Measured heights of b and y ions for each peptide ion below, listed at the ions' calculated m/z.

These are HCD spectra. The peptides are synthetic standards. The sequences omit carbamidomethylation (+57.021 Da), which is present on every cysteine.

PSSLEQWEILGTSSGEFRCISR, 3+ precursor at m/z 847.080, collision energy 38
mass: 175.119 rel: 0.62 label: y(1)
mass: 185.092 rel: 0.41 label: b(2)
mass: 262.151 rel: 0.15 label: y(2)
mass: 272.124 rel: 0.57 label: b(3)
mass: 385.208 rel: 0.18 label: b(4)
mass: 419.721 rel: 0.14 label: y(6)^2+
mass: 514.251 rel: 0.15 label: b(5)
mass: 535.266 rel: 0.17 label: y(4)
mass: 642.309 rel: 0.08 label: b(6)
mass: 650.309 rel: 0.16 label: y(11)^2+
mass: 678.820 rel: 0.47 label: y(12)^2+
mass: 735.362 rel: 0.52 label: y(13)^2+
mass: 791.904 rel: 0.58 label: y(14)^2+
mass: 838.435 rel: 0.17 label: y(6)
mass: 856.425 rel: 0.65 label: y(15)^2+
mass: 949.465 rel: 1.00 label: y(16)^2+
mass: 1013.494 rel: 0.38 label: y(17)^2+
mass: 1078.016 rel: 0.51 label: y(18)^2+
mass: 1134.557 rel: 0.17 label: y(19)^2+
mass: 1178.073 rel: 0.32 label: y(20)^2+
mass: 1221.589 rel: 0.40 label: y(21)^2+

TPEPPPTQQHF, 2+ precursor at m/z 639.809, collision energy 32
mass: 166.086 rel: 0.02 label: y(1)
mass: 199.108 rel: 0.46 label: b(2)
mass: 303.145 rel: 0.16 label: y(2)
mass: 328.150 rel: 0.31 label: b(3)
mass: 379.185 rel: 0.06 label: y(6)^2+
mass: 425.203 rel: 0.06 label: b(4)
mass: 427.711 rel: 0.53 label: y(7)^2+
mass: 431.204 rel: 0.04 label: y(3)
mass: 476.238 rel: 1.00 label: y(8)^2+
mass: 522.256 rel: 0.02 label: b(5)
mass: 559.262 rel: 0.02 label: y(4)
mass: 619.309 rel: 0.01 label: b(6)
mass: 660.310 rel: 0.04 label: y(5)
mass: 757.363 rel: 0.32 label: y(6)
mass: 848.415 rel: 0.01 label: b(8)
mass: 854.416 rel: 0.69 label: y(7)
mass: 951.468 rel: 0.79 label: y(8)
mass: 976.473 rel: 0.06 label: b(9)
mass: 1080.511 rel: 0.04 label: y(9)

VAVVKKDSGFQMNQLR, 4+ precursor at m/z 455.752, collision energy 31
mass: 171.113 rel: 0.70 label: b(2)
mass: 175.119 rel: 0.59 label: y(1)
mass: 208.634 rel: 0.01 label: y(3)^2+
mass: 265.656 rel: 0.02 label: y(4)^2+
mass: 270.181 rel: 0.31 label: b(3)
mass: 288.203 rel: 0.44 label: y(2)
mass: 331.176 rel: 0.03 label: y(5)^2+
mass: 369.250 rel: 0.07 label: b(4)
mass: 370.737 rel: 0.01 label: b(7)^2+
mass: 387.221 rel: 0.01 label: b(11)^3+
mass: 416.262 rel: 0.62 label: y(3)
mass: 497.250 rel: 0.01 label: y(8)^2+
mass: 516.298 rel: 0.09 label: b(10)^2+
mass: 517.608 rel: 0.01 label: y(13)^3+
mass: 530.305 rel: 1.00 label: y(4)
mass: 574.310 rel: 0.04 label: y(15)^3+
mass: 580.327 rel: 0.14 label: b(11)^2+
mass: 645.847 rel: 0.02 label: b(12)^2+
mass: 661.345 rel: 0.30 label: y(5)
mass: 662.327 rel: 0.10 label: y(11)^2+
mass: 702.869 rel: 0.02 label: b(13)^2+
mass: 726.375 rel: 0.03 label: y(12)^2+
mass: 740.466 rel: 0.08 label: b(7)
mass: 789.404 rel: 0.02 label: y(6)
mass: 1031.588 rel: 0.02 label: b(10)